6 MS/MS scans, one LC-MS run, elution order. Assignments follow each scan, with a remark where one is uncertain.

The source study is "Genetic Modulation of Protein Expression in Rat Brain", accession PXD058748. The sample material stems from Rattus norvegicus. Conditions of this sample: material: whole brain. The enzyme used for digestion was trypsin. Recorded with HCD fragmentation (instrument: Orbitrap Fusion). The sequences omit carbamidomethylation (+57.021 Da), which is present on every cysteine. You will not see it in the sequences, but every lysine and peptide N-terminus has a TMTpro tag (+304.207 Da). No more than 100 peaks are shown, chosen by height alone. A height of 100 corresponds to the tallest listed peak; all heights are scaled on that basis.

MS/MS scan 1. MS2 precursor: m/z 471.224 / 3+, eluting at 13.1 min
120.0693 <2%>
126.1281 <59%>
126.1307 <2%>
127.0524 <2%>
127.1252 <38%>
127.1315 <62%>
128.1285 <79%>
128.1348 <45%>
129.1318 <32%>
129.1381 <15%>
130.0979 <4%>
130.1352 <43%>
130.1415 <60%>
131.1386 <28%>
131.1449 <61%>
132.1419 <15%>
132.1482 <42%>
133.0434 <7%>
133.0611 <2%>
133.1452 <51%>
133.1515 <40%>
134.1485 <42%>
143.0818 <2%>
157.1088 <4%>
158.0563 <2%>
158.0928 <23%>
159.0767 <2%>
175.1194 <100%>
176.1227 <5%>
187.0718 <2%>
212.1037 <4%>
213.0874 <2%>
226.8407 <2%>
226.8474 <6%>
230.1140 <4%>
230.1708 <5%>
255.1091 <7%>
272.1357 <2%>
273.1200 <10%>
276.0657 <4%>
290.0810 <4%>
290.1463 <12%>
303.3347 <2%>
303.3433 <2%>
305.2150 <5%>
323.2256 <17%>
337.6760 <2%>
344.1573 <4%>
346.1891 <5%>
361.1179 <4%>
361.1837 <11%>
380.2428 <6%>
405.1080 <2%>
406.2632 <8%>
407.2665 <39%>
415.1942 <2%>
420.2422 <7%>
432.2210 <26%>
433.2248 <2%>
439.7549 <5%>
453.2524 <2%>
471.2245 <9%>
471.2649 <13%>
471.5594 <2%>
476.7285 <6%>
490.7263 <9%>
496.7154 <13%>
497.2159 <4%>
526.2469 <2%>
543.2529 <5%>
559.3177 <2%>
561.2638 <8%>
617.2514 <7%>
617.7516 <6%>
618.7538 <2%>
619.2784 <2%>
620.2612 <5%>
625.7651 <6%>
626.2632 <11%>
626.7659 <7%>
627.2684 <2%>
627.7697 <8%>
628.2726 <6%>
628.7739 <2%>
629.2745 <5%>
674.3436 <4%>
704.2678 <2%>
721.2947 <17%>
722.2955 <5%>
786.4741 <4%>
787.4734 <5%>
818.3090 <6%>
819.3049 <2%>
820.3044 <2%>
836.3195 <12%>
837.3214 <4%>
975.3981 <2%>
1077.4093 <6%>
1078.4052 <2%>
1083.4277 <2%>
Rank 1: DRDCEAADR [confident, 99%]
Bonds covered: 8 of 8; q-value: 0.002
What each peak is:
175.1194: y1
290.1463: y2
361.1837: y3
432.2210: y4
561.2638: y5
721.2947: y6
836.3195: y7
496.7154: y8^2
420.2422: b1
346.1891: b3^2
490.7263: b5^2
526.2469: b6^2
619.2784: b8^2
157.1088: y1-H2O
158.0928: y1-NH3
272.1357: y2-H2O
273.1200: y2-NH3
344.1573: y3-NH3
415.1942: y4-NH3
543.2529: y5-H2O
704.2678: y6-NH3
818.3090: y7-H2O
975.3981: y8-NH3
559.3177: b2-NH3
674.3436: b3-NH3
337.6760: b3-NH3^2
471.2245: prec^3
143.0818: internal AA
159.0767: internal AD-CO
187.0718: internal AD
276.0657: internal DC
290.0810: internal CE
361.1179: internal CEA
405.1080: internal DCE
133.0434: Imm-C(cam)
305.2150: intact tag
126.1281: reporter ion
126.1307: reporter ion
127.1252: reporter ion
127.1315: reporter ion
128.1285: reporter ion
128.1348: reporter ion
129.1318: reporter ion
129.1381: reporter ion
130.1352: reporter ion
130.1415: reporter ion
131.1386: reporter ion
131.1449: reporter ion
132.1419: reporter ion
132.1482: reporter ion
133.1452: reporter ion
133.1515: reporter ion
134.1485: reporter ion
176.1227: y1 M+1
433.2248: y4 M+1
471.5594: prec^3 M+1
497.2159: y8^2 M+1
722.2955: y6 M+1
819.3049: y7-H2O M+1
820.3044: y7-H2O M+2
837.3214: y7 M+1

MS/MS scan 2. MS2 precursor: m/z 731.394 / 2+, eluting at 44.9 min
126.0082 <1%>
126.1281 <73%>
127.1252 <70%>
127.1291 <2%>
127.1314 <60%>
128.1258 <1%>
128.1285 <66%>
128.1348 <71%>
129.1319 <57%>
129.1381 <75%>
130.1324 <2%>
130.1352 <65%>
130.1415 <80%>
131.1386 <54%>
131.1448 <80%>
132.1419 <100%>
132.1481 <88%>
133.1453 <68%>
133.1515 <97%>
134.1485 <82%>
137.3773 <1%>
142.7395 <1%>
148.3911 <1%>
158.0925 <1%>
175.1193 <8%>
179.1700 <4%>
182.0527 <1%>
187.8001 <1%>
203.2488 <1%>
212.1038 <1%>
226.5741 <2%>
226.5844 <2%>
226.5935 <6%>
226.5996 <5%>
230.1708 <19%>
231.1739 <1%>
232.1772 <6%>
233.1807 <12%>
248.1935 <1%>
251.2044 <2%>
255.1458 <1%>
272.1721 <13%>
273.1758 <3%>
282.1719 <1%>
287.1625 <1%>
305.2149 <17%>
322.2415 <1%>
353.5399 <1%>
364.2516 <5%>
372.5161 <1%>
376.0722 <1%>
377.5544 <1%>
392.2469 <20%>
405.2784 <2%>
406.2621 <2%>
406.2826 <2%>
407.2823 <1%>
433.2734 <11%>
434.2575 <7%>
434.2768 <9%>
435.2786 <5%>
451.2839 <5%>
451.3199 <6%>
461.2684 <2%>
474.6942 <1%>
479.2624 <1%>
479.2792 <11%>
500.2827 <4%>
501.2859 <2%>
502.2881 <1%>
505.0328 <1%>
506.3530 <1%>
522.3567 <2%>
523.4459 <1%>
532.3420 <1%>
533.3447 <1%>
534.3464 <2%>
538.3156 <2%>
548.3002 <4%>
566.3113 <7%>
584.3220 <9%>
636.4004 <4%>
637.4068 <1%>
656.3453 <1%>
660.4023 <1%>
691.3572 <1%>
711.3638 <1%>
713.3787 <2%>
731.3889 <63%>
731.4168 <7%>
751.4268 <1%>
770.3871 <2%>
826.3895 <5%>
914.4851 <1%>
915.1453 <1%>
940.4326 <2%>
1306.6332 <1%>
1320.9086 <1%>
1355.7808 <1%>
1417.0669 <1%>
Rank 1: ENYDNAK [fairly confident, 90%]
Bonds covered: 6 of 6; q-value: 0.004
What each peak is:
451.3199: y1
522.3567: y2
636.4004: y3
751.4268: y4
914.4851: y5
434.2575: b1
548.3002: b2
711.3638: b3
826.3895: b4
940.4326: b5
406.2621: a1
305.2149: intact tag
126.1281: reporter ion
127.1252: reporter ion
127.1291: reporter ion
127.1314: reporter ion
128.1258: reporter ion
128.1285: reporter ion
128.1348: reporter ion
129.1319: reporter ion
129.1381: reporter ion
130.1324: reporter ion
130.1352: reporter ion
130.1415: reporter ion
131.1386: reporter ion
131.1448: reporter ion
132.1419: reporter ion
132.1481: reporter ion
133.1453: reporter ion
133.1515: reporter ion
134.1485: reporter ion
637.4068: y3 M+1

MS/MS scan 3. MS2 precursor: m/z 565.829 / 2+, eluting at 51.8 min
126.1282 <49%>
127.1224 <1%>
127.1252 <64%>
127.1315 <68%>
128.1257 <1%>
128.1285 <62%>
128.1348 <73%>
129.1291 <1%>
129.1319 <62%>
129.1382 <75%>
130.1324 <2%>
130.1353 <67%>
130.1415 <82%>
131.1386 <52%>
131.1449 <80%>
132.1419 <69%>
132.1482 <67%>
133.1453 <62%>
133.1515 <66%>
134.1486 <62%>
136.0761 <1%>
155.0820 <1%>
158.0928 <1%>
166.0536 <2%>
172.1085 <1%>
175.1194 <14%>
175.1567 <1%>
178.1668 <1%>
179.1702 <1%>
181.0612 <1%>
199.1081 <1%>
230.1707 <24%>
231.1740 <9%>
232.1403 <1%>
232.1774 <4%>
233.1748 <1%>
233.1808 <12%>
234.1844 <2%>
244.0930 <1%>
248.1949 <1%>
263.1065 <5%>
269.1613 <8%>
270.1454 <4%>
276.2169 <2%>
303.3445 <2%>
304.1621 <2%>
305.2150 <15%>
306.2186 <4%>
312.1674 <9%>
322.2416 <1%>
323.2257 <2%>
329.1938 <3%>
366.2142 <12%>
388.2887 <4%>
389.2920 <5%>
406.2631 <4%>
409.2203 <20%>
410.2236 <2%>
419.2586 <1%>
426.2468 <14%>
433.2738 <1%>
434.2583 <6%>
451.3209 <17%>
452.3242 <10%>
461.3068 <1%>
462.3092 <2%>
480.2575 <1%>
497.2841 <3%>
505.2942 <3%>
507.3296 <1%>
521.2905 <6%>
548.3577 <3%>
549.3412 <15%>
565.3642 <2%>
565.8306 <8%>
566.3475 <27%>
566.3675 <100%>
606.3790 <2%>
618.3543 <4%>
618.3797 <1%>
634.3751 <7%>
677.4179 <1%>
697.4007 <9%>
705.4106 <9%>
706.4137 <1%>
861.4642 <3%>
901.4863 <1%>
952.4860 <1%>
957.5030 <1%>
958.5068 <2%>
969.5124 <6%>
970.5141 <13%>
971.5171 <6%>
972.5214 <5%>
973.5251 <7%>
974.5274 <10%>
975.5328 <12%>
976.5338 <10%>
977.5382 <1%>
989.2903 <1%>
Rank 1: ESLAPPGR [confident, 98%]
Bonds covered: 7 of 7; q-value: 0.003
What each peak is:
175.1194: y1
232.1403: y2
329.1938: y3
426.2468: y4
497.2841: y5
697.4007: y7
434.2583: b1
521.2905: b2
634.3751: b3
705.4106: b4
158.0928: y1-NH3
312.1674: y3-NH3
409.2203: y4-NH3
480.2575: y5-NH3
406.2631: a1
606.3790: a3
677.4179: a4
565.8306: prec^2
305.2150: intact tag
126.1282: reporter ion
127.1224: reporter ion
127.1252: reporter ion
127.1315: reporter ion
128.1257: reporter ion
128.1285: reporter ion
128.1348: reporter ion
129.1291: reporter ion
129.1319: reporter ion
129.1382: reporter ion
130.1324: reporter ion
130.1353: reporter ion
130.1415: reporter ion
131.1386: reporter ion
131.1449: reporter ion
132.1419: reporter ion
132.1482: reporter ion
133.1453: reporter ion
133.1515: reporter ion
134.1486: reporter ion
306.2186: intact tag M+1
410.2236: y4-NH3 M+1
706.4137: b4 M+1

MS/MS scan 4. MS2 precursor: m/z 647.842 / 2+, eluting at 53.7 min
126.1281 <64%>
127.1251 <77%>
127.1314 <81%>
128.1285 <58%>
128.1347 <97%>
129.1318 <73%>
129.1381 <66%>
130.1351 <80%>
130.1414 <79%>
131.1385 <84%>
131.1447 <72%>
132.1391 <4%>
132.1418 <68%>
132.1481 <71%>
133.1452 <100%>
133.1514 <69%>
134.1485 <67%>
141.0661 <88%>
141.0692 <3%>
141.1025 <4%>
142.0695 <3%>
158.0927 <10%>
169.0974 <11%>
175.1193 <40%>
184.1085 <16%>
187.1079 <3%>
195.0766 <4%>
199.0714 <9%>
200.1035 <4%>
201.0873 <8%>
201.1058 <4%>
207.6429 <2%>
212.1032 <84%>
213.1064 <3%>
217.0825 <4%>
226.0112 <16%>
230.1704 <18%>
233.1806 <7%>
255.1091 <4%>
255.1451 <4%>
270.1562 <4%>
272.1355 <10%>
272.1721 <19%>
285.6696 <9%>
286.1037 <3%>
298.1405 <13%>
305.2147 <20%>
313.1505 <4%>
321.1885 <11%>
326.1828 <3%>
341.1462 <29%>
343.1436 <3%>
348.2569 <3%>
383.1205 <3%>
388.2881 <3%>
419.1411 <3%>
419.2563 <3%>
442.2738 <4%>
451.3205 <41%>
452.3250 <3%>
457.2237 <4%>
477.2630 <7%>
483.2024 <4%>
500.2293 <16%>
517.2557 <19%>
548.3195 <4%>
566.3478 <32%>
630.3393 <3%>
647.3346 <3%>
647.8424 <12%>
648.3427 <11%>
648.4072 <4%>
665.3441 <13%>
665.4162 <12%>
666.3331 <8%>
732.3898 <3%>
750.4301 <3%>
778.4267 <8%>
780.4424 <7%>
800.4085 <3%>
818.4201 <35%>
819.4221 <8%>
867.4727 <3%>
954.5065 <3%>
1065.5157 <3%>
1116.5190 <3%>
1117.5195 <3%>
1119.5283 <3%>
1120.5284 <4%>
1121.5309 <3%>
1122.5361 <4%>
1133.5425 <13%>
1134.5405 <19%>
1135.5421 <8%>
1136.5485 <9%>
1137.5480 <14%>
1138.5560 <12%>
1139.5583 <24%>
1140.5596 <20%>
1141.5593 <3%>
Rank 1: GDSTLPMNR [leaning, 70%]; else something unlisted [doubtful, 30%]
What each peak is:
175.1193: y1
517.2557: y4
630.3393: y5
818.4201: y7
477.2630: b2
665.3441: b4
778.4267: b5
158.0927: y1-NH3
272.1355: y2-NH3
500.2293: y4-NH3
800.4085: y7-H2O
750.4301: a5
647.8424: prec^2
305.2147: intact tag
126.1281: reporter ion
127.1251: reporter ion
127.1314: reporter ion
128.1285: reporter ion
128.1347: reporter ion
129.1318: reporter ion
129.1381: reporter ion
130.1351: reporter ion
130.1414: reporter ion
131.1385: reporter ion
131.1447: reporter ion
132.1391: reporter ion
132.1418: reporter ion
132.1481: reporter ion
133.1452: reporter ion
133.1514: reporter ion
134.1485: reporter ion
648.3427: prec^2 M+1
819.4221: y7 M+1

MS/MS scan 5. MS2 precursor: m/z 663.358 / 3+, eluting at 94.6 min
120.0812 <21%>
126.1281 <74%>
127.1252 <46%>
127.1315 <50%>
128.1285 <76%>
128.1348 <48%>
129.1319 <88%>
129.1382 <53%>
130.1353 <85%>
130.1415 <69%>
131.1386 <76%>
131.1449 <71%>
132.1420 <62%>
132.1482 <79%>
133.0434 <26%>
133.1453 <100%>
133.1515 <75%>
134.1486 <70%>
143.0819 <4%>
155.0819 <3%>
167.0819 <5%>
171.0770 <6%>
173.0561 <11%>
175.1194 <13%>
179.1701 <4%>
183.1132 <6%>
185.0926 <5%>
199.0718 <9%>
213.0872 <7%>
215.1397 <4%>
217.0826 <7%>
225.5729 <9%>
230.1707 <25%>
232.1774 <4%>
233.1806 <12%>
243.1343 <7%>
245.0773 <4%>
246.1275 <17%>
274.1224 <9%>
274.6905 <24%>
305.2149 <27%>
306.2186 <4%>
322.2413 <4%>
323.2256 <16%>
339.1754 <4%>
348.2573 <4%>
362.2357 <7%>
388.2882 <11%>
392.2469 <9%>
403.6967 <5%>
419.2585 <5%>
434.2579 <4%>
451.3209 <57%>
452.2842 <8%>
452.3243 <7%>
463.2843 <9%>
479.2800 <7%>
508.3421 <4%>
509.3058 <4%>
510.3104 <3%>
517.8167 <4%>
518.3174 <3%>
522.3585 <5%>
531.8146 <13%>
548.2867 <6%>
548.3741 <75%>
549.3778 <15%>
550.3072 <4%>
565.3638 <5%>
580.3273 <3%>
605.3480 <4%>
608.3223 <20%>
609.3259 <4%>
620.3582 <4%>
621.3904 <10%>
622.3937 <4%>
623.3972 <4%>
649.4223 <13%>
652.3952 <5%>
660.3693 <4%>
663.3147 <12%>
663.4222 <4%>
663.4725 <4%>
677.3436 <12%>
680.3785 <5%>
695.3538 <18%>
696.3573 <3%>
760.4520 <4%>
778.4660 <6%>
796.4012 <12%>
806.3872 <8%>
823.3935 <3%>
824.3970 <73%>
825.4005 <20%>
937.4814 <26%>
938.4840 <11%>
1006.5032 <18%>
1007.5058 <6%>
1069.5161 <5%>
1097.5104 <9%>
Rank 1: SSESELCIETPK [confident, 99%]
Bonds covered: 11 of 11; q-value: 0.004
What each peak is:
451.3209: y1
548.3741: y2
274.6905: y2^2
649.4223: y3
778.4660: y4
392.2469: b1
479.2800: b2
608.3223: b3
695.3538: b4
824.3970: b5
937.4814: b6
1097.5104: b7
760.4520: y4-H2O
677.3436: b4-H2O
806.3872: b5-H2O
580.3273: a3
796.4012: a5
1069.5161: a7
199.0718: internal SE-H2O
215.1397: internal EL-CO
217.0826: internal SE
243.1343: internal EL
246.1275: internal LC-CO
274.1224: internal LC
133.0434: Imm-C(cam)
305.2149: intact tag
126.1281: reporter ion
127.1252: reporter ion
127.1315: reporter ion
128.1285: reporter ion
128.1348: reporter ion
129.1319: reporter ion
129.1382: reporter ion
130.1353: reporter ion
130.1415: reporter ion
131.1386: reporter ion
131.1449: reporter ion
132.1420: reporter ion
132.1482: reporter ion
133.1453: reporter ion
133.1515: reporter ion
134.1486: reporter ion
306.2186: intact tag M+1
452.3243: y1 M+1
549.3778: y2 M+1
609.3259: b3 M+1
696.3573: b4 M+1
825.4005: b5 M+1
938.4840: b6 M+1

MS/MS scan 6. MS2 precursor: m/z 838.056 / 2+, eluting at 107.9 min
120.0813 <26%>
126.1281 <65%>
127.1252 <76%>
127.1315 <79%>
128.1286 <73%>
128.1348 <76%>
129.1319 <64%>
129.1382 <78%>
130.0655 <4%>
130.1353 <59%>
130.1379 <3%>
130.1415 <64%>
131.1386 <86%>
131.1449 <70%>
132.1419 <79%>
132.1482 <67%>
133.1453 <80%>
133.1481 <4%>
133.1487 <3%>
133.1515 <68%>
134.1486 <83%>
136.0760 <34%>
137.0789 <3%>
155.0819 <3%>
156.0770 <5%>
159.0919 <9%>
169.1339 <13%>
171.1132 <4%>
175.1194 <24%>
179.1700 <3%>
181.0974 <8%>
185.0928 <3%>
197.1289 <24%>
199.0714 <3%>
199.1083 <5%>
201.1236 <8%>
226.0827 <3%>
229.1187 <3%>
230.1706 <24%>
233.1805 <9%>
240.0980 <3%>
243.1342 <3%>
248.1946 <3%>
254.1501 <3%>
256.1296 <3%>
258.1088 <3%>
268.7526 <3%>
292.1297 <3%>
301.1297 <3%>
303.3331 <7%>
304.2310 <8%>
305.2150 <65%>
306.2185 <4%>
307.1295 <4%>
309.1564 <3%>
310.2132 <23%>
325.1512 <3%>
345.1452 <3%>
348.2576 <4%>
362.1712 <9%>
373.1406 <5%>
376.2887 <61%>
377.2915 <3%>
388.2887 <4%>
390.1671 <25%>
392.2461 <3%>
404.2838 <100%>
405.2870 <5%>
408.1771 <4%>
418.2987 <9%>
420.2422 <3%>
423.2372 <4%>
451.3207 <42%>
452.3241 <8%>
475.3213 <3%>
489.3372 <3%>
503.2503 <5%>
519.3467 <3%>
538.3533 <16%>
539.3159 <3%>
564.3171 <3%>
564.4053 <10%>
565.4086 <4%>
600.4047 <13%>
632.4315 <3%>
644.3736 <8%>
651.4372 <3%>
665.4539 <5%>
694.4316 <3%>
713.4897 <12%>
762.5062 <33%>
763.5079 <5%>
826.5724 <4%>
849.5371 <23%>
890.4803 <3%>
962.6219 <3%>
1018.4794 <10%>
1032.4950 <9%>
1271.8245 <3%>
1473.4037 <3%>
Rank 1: VPVLISPTLK [fairly confident, 95%]
Bonds covered: 8 of 9; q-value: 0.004
What each peak is:
451.3207: y1
564.4053: y2
665.4539: y3
762.5062: y4
849.5371: y5
962.6219: y6
538.3533: y7^2
1271.8245: y9
404.2838: b1
600.4047: b3
713.4897: b4
826.5724: b5
376.2887: a1
310.2132: internal PVL
305.2150: intact tag
126.1281: reporter ion
127.1252: reporter ion
127.1315: reporter ion
128.1286: reporter ion
128.1348: reporter ion
129.1319: reporter ion
129.1382: reporter ion
130.1353: reporter ion
130.1379: reporter ion
130.1415: reporter ion
131.1386: reporter ion
131.1449: reporter ion
132.1419: reporter ion
132.1482: reporter ion
133.1453: reporter ion
133.1481: reporter ion
133.1487: reporter ion
133.1515: reporter ion
134.1486: reporter ion
306.2185: intact tag M+1
377.2915: a1 M+1
405.2870: b1 M+1
452.3241: y1 M+1
565.4086: y2 M+1
763.5079: y4 M+1